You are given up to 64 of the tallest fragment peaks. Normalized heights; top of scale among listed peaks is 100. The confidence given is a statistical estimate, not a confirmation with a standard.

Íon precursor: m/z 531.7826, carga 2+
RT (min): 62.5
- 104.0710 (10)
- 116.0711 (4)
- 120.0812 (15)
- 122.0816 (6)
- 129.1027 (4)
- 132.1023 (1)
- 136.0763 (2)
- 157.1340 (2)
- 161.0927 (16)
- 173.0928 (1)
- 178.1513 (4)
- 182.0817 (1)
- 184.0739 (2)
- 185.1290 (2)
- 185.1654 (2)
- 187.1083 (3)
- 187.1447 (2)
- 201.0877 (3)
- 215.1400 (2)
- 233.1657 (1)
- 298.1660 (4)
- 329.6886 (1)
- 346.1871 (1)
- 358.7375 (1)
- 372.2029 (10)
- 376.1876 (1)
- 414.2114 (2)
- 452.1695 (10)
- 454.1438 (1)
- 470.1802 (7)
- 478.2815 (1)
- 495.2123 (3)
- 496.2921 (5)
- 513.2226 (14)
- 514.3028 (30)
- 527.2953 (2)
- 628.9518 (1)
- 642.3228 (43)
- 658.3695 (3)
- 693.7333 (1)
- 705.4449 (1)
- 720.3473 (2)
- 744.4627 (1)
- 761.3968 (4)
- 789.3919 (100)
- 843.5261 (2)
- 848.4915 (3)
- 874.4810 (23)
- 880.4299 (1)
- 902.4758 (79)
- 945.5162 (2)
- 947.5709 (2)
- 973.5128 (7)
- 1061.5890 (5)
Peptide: REQIDFLAA
Confidence in the match: confident, 99%
Runners-up: none close
Modified residues: none
Calculated monoisotopic mass: 1061.5506 Da
Intensity explained: 65%
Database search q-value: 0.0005
From protein: Mitotic interactor and substrate of PLK1 (MISP, Q8IVT2)
Species: Homo sapiens
Fragment ions:
- 104.0710 (10) "?"
- 116.0711 (4) "?"
- 120.0812 (15) "F immonium"
- 122.0816 (6) "?"
- 129.1027 (4) "?"
- 132.1023 (1) "?"
- 136.0763 (2) "?"
- 157.1340 (2) "int LA-CO"
- 161.0927 (16) "y2"
- 173.0928 (1) "?"
- 178.1513 (4) "?"
- 182.0817 (1) "?"
- 184.0739 (2) "?"
- 185.1290 (2) "int LA"
- 185.1654 (2) "?"
- 187.1083 (3) "?"
- 187.1447 (2) "?"
- 201.0877 (3) "?"
- 215.1400 (2) "?"
- 233.1657 (1) "?"
- 298.1660 (4) "?"
- 329.6886 (1) "?"
- 346.1871 (1) "?"
- 358.7375 (1) "?"
- 372.2029 (10) "?"
- 376.1876 (1) "int IDF"
- 414.2114 (2) "b3"
- 452.1695 (10) "?"
- 454.1438 (1) "?"
- 470.1802 (7) "?"
- 478.2815 (1) "?"
- 495.2123 (3) "?"
- 496.2921 (5) "?"
- 513.2226 (14) "?"
- 514.3028 (30) "?"
- 527.2953 (2) "b4"
- 628.9518 (1) "?"
- 642.3228 (43) "b5"
- 658.3695 (3) "?"
- 693.7333 (1) "?"
- 705.4449 (1) "?"
- 720.3473 (2) "?"
- 744.4627 (1) "?"
- 761.3968 (4) "a6"
- 789.3919 (100) "b6"
- 843.5261 (2) "?"
- 848.4915 (3) "?"
- 874.4810 (23) "a7"
- 880.4299 (1) "?"
- 902.4758 (79) "b7"
- 945.5162 (2) "a8"
- 947.5709 (2) "?"
- 973.5128 (7) "b8"
- 1061.5890 (5) "?"

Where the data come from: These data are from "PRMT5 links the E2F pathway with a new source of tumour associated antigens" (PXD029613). The sample was sourced from Homo sapiens. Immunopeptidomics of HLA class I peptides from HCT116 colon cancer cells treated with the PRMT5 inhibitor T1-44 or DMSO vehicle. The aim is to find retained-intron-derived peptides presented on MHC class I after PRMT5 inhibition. HLA class I complexes immunoprecipitated with W6/32 antibody, eluted with acetic acid, peptides separated on ProSwift RP-1S into two pooled fractions (even/odd), label-free, Orbitrap Fusion Lumos. The sample: strain: HCT116; material: colon cancer cells. No protease step here; the peptides were measured undigested. Which instrument? Orbitrap Fusion Lumos.